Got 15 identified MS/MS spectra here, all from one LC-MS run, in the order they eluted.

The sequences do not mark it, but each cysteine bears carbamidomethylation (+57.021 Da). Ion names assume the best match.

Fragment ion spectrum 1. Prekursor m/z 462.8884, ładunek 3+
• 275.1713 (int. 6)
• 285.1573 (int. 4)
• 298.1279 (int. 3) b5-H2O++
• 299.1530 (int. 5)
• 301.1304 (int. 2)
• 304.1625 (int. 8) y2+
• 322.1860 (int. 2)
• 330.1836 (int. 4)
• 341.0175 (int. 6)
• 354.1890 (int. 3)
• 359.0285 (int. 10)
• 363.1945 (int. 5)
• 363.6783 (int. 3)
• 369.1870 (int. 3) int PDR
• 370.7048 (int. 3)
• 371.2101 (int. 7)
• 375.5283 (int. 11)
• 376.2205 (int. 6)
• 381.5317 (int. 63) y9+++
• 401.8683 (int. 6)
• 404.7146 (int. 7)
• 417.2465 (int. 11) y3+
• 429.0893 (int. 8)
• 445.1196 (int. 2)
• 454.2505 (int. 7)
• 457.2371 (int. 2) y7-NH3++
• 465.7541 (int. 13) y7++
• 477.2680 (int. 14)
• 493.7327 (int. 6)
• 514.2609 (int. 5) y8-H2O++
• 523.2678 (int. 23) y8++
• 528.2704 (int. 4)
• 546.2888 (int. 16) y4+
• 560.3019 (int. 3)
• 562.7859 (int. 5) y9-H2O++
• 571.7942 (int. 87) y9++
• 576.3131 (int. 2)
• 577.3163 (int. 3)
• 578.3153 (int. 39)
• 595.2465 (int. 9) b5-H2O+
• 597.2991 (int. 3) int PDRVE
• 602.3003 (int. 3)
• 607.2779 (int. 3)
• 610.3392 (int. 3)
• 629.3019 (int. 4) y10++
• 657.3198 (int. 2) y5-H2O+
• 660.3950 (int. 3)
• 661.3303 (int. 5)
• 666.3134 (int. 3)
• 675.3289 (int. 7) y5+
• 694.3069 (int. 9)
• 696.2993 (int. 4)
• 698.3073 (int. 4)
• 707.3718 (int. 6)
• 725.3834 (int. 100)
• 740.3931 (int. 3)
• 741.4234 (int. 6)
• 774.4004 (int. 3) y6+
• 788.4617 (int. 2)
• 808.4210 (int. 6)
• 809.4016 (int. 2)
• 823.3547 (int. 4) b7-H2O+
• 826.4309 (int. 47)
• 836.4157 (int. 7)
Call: EDPDRVEELER
Match probability: 0.99
Other contenders: none found
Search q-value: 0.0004; From protein: General secretion protein E N-terminal domain protein (MXAN_6863, Q1CX93); Observed mass: 1385.643 Da
Looks chimeric with: VTFTTTGAK [z=2] - 275.17 is y3+, 376.22 is y4+, 477.27 is y5+, 578.32 is y6+, 725.38 is y7+, 826.43 is y8+

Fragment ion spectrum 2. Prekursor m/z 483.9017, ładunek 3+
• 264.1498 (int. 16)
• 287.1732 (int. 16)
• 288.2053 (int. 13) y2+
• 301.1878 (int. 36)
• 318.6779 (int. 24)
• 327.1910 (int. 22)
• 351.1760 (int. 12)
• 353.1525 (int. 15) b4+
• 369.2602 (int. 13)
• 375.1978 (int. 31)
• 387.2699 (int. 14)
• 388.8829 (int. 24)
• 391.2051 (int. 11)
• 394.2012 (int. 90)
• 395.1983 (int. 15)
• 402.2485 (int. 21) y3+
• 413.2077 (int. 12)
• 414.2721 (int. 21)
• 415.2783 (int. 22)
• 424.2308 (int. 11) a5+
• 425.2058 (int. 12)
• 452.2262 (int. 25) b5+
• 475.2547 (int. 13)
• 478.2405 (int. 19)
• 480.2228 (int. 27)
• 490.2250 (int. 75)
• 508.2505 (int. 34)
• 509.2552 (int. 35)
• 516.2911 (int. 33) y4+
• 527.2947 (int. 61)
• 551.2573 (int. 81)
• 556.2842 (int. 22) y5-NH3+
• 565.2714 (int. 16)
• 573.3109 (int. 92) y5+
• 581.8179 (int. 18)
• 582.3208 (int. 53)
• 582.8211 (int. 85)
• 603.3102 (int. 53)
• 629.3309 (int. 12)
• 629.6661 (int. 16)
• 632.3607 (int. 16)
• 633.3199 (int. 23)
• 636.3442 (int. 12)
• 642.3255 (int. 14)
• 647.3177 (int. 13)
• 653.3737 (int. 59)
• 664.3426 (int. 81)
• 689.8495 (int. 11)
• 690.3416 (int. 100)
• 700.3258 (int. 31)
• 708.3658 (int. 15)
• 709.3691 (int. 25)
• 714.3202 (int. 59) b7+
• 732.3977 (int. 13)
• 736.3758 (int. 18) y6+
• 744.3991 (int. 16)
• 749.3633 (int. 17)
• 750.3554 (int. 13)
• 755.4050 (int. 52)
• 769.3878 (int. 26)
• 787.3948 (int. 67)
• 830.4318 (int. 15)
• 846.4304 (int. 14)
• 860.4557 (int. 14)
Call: AGSHVFDYGNNLR
Match probability: 0.99
Other contenders: none found
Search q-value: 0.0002; From protein: Urocanate hydratase (hutU, Q1D4A7); Observed mass: 1448.683 Da

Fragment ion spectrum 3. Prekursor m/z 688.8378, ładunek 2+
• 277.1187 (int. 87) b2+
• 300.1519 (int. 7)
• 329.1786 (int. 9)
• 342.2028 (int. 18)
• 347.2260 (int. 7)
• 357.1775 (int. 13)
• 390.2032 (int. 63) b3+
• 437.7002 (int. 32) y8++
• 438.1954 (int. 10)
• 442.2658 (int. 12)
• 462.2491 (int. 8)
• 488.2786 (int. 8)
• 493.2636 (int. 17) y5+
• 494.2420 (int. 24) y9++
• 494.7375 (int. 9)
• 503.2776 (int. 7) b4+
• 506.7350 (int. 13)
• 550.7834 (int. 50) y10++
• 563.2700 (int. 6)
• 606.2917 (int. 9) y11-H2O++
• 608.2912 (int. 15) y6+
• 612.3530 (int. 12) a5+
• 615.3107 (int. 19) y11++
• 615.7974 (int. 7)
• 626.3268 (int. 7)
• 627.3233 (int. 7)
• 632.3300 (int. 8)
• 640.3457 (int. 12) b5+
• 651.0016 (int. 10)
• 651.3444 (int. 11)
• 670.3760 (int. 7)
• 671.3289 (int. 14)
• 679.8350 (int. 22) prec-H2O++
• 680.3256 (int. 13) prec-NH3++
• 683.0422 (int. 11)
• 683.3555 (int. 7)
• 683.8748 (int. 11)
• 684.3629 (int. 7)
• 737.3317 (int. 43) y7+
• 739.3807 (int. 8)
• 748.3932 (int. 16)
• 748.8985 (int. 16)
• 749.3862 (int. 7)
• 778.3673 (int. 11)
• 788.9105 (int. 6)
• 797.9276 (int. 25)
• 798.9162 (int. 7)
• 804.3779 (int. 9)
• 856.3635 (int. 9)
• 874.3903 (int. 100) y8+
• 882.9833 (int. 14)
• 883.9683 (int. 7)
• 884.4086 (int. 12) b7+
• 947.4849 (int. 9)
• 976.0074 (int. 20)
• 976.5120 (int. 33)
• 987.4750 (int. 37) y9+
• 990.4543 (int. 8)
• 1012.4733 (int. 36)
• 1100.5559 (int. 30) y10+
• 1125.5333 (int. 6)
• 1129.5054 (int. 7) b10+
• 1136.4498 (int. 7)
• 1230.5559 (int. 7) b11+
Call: FELLHEDTSGTK
Match probability: 0.99
Other contenders: none found
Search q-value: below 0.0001; From protein: Queuine tRNA-ribosyltransferase (tgt, Q1D3B4); Observed mass: 1375.661 Da

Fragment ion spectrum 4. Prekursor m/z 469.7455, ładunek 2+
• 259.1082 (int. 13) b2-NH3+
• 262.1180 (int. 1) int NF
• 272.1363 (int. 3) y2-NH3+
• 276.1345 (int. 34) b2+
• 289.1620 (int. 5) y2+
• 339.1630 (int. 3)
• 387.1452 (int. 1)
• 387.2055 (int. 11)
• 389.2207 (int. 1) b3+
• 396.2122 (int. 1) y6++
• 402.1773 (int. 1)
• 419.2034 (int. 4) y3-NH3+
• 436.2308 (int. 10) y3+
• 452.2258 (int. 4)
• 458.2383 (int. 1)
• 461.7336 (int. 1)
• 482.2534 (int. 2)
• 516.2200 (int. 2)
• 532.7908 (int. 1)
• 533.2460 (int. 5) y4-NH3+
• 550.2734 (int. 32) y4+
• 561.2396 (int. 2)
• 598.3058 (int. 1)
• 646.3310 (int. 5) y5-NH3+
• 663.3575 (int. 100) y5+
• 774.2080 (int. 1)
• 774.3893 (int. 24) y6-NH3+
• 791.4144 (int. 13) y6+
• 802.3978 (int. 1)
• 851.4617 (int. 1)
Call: FQLNFNR
Match probability: 0.99
Other contenders: none found
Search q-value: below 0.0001; Observed mass: 937.476 Da

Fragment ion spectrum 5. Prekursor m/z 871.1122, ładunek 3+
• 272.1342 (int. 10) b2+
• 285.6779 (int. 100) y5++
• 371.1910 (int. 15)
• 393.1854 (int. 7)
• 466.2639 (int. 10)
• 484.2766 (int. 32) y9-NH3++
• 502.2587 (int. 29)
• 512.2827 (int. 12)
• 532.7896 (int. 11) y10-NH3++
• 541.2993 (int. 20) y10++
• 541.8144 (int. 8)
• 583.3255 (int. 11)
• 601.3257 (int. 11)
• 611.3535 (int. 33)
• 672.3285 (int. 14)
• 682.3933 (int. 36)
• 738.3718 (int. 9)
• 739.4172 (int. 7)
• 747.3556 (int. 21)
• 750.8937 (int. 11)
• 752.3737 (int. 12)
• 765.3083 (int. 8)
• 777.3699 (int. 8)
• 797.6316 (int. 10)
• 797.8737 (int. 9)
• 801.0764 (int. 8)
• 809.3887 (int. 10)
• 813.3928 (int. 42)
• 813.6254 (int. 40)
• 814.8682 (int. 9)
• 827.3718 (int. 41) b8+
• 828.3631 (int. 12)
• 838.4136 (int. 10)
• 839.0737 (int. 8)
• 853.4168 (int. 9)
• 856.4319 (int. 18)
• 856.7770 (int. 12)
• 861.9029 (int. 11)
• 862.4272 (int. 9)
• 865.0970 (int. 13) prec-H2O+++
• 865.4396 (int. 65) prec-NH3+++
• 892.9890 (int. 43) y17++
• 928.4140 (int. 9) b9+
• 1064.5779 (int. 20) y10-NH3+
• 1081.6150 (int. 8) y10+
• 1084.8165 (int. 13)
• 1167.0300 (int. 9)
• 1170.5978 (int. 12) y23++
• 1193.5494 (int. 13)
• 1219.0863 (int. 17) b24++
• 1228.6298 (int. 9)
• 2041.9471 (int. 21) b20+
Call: RDGAPSQDTPSSFALPVVTDRPAAR
Match probability: 0.90
Other contenders: none found
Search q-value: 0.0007; From protein: Molybdopterin oxidoreductase, iron-sulfur binding subunit (MXAN_6079, Q1CZF9); Observed mass: 2610.315 Da

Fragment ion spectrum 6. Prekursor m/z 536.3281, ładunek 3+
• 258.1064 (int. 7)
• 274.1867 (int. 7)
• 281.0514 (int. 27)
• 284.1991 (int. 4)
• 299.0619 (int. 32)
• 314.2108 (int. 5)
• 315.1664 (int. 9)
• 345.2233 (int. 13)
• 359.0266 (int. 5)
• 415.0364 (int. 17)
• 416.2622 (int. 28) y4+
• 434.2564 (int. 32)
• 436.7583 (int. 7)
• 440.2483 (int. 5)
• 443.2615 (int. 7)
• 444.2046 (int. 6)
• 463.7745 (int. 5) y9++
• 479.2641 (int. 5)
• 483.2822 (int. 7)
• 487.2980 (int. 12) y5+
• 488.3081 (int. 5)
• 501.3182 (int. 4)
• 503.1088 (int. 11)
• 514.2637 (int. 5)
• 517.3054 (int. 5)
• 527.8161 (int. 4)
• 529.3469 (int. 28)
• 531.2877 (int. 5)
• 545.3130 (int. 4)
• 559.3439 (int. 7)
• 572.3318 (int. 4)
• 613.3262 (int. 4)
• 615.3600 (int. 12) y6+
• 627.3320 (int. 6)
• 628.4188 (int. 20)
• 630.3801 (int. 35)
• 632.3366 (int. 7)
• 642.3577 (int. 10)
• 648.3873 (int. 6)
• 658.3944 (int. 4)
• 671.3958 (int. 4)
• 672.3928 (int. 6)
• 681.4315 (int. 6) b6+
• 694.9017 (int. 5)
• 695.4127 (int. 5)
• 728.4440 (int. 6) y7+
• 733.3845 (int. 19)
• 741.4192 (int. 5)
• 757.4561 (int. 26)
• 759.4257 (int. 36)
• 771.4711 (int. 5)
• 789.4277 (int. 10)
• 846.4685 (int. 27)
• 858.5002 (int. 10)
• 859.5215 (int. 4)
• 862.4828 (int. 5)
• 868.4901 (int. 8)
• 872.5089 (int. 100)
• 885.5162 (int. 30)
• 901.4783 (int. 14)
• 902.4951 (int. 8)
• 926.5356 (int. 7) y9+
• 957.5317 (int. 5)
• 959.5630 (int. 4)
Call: KLPTLQPTLQAGALR
Match probability: 0.90
Other contenders: none found
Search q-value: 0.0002; From protein: TIGR02270 family protein (MXAN_0043, Q1DG97); Observed mass: 1605.962 Da

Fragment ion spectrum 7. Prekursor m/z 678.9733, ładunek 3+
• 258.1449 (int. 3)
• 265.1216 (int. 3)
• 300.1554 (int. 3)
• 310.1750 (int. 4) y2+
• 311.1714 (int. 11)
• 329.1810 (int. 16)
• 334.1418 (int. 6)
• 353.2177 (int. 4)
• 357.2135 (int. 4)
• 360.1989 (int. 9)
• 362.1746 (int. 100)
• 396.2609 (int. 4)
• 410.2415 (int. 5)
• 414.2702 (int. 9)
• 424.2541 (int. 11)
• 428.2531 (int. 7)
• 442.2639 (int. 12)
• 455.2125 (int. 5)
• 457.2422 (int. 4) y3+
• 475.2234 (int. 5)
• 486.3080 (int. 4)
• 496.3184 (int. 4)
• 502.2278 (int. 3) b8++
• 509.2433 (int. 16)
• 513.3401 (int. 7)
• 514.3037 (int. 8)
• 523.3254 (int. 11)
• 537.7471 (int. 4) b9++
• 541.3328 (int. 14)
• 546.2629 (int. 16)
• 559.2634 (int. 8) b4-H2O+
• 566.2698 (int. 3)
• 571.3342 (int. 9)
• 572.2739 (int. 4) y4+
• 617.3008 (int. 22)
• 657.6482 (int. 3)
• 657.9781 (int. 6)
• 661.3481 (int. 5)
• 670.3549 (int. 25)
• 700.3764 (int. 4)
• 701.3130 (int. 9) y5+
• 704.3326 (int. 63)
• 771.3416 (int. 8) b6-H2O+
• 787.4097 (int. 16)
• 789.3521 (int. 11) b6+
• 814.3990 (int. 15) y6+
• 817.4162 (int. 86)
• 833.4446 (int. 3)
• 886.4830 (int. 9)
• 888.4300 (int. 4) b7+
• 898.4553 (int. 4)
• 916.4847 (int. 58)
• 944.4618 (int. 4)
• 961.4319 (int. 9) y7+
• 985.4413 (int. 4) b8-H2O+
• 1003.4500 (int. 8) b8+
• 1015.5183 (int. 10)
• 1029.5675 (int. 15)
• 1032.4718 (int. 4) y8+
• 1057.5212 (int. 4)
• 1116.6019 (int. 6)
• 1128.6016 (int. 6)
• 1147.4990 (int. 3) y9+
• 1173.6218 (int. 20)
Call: EQRYPDVDAM(+15.99)LEDFYK
Match probability: 0.90
Other contenders: none found
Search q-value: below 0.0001; From protein: Serine-threonine protein kinase (MXAN_1088, Q1DDC5); Observed mass: 2033.898 Da
Looks chimeric with: ALGSLVLSAADANR [z=2] - 329.18 is b4+, 360.20 is y3+, 442.26 is b5+, 475.22 is y4+, 541.33 is b6+, 546.26 is y5+, 617.30 is y6+, 704.33 is y7+, 817.42 is y8+, 916.48 is y9+, 1029.57 is y10+, 1116.60 is y11+, 1173.62 is y12+

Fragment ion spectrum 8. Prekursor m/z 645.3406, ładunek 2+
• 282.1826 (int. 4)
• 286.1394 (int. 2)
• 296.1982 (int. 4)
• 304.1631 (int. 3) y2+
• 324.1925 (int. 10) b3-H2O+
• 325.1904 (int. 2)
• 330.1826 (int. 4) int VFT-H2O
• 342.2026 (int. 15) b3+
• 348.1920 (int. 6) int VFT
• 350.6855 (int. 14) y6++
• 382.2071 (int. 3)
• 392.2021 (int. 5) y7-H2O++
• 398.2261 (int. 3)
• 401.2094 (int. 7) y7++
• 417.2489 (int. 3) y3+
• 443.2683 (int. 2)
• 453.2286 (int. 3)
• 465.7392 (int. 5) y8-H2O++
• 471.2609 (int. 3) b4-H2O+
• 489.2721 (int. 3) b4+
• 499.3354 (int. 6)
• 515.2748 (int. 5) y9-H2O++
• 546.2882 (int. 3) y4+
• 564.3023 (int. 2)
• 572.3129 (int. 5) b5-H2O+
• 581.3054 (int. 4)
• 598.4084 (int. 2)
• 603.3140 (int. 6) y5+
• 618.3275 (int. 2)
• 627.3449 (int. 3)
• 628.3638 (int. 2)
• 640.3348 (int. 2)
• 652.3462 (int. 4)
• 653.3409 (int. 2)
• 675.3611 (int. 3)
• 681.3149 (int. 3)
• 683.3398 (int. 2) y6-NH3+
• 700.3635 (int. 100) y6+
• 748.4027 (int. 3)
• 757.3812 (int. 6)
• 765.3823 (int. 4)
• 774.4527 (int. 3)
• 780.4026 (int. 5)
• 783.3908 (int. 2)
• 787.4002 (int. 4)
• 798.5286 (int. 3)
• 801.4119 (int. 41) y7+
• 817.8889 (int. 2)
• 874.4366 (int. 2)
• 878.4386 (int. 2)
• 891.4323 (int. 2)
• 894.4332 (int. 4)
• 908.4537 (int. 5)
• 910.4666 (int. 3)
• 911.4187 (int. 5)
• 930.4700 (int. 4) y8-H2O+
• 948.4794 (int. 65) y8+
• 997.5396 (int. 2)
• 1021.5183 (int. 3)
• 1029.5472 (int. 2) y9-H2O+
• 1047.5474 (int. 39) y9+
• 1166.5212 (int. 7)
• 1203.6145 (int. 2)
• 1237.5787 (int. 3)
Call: EIVFTPGELER
Match probability: 0.99
Other contenders: none found
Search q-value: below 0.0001; From protein: ATPase, AAA family (MXAN_0309, Q1DFI4); Observed mass: 1288.667 Da

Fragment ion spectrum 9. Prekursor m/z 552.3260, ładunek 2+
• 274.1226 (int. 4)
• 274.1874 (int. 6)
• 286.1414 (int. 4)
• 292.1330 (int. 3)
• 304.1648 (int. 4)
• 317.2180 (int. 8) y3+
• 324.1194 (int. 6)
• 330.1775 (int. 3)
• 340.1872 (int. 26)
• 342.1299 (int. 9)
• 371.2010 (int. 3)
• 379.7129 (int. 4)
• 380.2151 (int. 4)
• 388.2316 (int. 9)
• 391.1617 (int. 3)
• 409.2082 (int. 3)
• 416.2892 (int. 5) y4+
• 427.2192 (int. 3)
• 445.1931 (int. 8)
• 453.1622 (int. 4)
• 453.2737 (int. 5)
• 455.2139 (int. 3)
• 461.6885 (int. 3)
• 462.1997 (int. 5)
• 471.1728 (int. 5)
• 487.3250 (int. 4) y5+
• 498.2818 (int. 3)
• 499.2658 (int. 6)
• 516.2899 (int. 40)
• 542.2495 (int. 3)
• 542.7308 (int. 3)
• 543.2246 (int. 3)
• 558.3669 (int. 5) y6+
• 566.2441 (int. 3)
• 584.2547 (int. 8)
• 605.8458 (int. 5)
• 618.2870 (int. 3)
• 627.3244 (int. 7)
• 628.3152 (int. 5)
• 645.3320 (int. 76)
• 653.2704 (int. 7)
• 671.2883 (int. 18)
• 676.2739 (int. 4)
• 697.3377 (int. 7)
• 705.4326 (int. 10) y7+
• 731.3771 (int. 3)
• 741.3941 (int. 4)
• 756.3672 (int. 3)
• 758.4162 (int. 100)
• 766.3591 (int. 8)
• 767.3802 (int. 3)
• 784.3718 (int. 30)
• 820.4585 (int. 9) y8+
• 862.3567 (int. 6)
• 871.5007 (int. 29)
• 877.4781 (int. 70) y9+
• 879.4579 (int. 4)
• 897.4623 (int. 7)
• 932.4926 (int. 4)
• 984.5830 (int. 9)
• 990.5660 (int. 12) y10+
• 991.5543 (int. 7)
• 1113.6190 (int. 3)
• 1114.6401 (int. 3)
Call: LLGDFAAVGLK
Match probability: 0.99
Other contenders: none found
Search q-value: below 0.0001; From protein: Response regulator/GGDEF/GAF domain protein (MXAN_5053, Q1D2B5); Observed mass: 1102.637 Da

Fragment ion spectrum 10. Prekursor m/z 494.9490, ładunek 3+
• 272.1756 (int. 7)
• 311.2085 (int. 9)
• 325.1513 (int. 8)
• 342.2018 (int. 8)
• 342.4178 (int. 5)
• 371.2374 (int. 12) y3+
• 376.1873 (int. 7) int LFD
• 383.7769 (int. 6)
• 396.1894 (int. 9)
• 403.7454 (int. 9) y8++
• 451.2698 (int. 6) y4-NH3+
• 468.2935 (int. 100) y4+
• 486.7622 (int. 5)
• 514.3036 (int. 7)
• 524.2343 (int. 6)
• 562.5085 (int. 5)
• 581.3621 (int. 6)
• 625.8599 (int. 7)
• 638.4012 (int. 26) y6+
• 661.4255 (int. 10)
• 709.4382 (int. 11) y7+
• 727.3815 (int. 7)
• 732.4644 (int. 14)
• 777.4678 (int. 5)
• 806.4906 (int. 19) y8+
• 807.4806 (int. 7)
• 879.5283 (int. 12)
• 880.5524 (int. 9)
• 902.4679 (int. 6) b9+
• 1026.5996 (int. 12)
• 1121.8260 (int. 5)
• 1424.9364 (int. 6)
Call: LLFDSTPAGLPPVR
Match probability: 0.90
Other contenders: none found
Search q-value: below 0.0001; From protein: Beta-ketoacyl synthase N-terminal domain-containing protein (MXAN_2097, Q1DAJ8); Observed mass: 1481.825 Da

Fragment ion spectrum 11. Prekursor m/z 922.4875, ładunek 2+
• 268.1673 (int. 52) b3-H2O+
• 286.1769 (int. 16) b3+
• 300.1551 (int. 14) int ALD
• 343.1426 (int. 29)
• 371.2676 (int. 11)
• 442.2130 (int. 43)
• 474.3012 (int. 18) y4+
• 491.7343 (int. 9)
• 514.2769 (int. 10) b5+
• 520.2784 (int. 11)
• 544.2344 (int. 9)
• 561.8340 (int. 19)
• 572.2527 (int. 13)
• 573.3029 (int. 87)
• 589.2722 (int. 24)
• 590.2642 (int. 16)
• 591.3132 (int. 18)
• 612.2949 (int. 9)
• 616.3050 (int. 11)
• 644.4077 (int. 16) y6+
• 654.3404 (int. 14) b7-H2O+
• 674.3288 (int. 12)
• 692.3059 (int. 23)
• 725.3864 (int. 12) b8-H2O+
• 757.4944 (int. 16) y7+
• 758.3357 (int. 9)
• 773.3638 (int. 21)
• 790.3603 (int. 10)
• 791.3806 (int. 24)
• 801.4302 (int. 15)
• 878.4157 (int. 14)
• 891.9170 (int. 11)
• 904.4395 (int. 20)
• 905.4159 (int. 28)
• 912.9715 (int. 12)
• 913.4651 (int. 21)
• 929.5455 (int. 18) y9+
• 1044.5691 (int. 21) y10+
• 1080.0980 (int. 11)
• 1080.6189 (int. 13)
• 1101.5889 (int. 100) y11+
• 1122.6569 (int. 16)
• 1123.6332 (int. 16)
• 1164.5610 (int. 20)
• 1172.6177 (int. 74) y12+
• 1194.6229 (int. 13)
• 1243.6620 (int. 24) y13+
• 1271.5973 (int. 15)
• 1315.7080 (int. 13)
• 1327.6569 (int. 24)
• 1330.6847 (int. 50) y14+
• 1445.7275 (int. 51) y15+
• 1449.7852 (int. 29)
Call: LTALDSAAGDGDLGLSLVR
Match probability: 0.99
Other contenders: none found
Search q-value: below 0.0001; From protein: Dihydroxyacetone kinase family protein (MXAN_0618, Q1DEN7); Observed mass: 1842.960 Da

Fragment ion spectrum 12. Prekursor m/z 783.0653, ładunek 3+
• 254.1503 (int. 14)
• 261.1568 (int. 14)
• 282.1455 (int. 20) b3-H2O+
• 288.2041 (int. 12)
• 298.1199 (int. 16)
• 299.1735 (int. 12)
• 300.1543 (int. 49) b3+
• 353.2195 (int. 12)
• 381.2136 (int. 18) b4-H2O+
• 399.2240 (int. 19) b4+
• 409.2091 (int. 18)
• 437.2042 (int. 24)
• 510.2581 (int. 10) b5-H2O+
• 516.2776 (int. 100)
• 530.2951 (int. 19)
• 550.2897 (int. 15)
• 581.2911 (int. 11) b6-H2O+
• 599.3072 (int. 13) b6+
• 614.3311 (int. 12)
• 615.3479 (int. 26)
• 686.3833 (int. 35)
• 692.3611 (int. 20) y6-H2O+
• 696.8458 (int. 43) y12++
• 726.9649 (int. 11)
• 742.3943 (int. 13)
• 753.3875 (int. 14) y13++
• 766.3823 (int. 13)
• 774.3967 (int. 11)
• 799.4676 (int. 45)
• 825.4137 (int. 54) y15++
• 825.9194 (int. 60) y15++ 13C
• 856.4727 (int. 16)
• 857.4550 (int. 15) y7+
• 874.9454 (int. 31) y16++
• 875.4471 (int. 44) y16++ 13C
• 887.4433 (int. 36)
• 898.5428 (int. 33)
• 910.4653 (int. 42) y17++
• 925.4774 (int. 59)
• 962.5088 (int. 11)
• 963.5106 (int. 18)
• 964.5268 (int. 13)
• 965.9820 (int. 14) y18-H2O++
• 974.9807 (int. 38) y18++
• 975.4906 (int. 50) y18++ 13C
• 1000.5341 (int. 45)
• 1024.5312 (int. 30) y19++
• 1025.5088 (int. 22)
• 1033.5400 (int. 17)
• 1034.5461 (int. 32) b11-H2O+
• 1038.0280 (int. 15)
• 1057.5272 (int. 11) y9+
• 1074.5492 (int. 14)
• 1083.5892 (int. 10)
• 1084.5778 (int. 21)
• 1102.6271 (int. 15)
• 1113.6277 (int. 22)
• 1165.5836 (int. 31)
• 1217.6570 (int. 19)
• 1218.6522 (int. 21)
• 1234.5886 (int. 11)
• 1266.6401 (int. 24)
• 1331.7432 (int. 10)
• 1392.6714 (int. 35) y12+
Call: EAVVEAVGSLPTHAEFSEFLSK
Match probability: 0.90
Other contenders: none found
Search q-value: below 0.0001; From protein: Serine/threonine protein kinase (MXAN_4434, Q1D418); Observed mass: 2346.174 Da

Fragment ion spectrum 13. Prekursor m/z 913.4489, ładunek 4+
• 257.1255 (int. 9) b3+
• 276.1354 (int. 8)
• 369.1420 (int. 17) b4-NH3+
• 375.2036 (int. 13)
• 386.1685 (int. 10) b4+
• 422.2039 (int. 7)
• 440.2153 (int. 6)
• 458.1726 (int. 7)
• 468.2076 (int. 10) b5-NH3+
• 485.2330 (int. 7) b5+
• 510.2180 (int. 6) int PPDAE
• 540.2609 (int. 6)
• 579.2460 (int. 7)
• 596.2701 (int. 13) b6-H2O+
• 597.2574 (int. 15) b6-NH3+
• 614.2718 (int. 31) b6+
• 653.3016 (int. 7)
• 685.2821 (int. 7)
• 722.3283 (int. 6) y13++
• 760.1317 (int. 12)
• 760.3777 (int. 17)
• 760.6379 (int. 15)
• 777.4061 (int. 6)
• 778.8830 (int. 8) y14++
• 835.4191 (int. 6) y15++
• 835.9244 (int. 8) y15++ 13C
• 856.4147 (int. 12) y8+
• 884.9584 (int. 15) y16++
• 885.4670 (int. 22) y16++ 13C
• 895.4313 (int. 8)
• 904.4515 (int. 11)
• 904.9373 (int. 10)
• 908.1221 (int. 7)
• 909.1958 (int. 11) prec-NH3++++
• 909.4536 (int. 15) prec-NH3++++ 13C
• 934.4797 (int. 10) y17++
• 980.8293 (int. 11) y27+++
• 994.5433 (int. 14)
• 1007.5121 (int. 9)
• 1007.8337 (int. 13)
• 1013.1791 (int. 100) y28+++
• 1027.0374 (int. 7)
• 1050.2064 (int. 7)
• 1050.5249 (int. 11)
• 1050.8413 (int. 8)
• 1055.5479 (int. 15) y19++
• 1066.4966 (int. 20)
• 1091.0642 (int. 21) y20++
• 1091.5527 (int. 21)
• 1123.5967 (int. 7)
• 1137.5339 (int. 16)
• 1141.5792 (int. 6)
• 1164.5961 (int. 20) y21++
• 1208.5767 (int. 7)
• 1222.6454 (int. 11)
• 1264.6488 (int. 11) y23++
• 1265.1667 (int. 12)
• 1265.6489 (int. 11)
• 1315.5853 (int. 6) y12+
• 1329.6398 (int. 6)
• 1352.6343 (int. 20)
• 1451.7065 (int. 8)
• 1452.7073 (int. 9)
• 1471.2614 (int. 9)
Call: QGAEVEPPDAESLFANQVVLLKDETNPSHTAMGR
Match probability: 0.90
Other contenders: none found
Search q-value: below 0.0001; From protein: PhoH family protein (MXAN_3188, Q1D7I4); Observed mass: 3649.766 Da

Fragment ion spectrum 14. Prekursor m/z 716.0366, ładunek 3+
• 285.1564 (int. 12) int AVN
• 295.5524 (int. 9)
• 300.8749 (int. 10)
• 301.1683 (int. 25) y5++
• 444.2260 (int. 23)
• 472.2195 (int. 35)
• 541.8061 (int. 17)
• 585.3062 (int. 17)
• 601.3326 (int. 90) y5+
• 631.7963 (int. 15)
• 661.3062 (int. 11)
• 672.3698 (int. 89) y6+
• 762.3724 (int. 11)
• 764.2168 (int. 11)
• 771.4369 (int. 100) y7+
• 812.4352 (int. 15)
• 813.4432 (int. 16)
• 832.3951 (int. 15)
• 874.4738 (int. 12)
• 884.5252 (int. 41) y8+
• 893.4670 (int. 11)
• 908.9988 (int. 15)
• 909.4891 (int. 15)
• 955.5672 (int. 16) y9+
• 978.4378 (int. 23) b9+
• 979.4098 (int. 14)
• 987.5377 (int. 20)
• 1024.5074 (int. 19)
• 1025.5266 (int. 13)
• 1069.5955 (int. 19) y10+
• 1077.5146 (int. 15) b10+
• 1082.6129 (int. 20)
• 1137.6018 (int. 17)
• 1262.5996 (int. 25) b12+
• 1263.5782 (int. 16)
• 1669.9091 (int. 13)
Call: LDSYEAVEAVNALVAPVTER
Match probability: 0.90
Other contenders: none found
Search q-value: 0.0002; From protein: Uncharacterized protein (MXAN_3383, Q1D6Z3); Observed mass: 2145.088 Da

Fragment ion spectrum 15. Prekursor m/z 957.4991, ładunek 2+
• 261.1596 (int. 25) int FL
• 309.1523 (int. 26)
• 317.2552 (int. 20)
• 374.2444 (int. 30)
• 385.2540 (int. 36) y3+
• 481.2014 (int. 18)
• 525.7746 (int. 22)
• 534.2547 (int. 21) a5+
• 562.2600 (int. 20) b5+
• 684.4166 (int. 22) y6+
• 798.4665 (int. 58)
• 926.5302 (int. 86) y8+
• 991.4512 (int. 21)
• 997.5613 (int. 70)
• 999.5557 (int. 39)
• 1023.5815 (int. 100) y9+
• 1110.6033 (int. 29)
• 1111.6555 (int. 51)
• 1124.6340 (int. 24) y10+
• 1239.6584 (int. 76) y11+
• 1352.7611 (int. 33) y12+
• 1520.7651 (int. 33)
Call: AVEDFLDTPLEDALPLR
Match probability: 0.90
Other contenders: none found
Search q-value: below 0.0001; From protein: ParB-like N-terminal domain-containing protein (MXAN_2517, Q1D9D7); Observed mass: 1912.984 Da

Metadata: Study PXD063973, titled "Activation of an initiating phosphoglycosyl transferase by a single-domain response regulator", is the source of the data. The specimen is from Myxococcus xanthus DK 1622. Experimental condition: strain: DK1622 background; material: cells. Proteolytic enzyme: trypsin. The peptide ions were fragmented by HCD; the mass spectrometer was Orbitrap Exploris 480.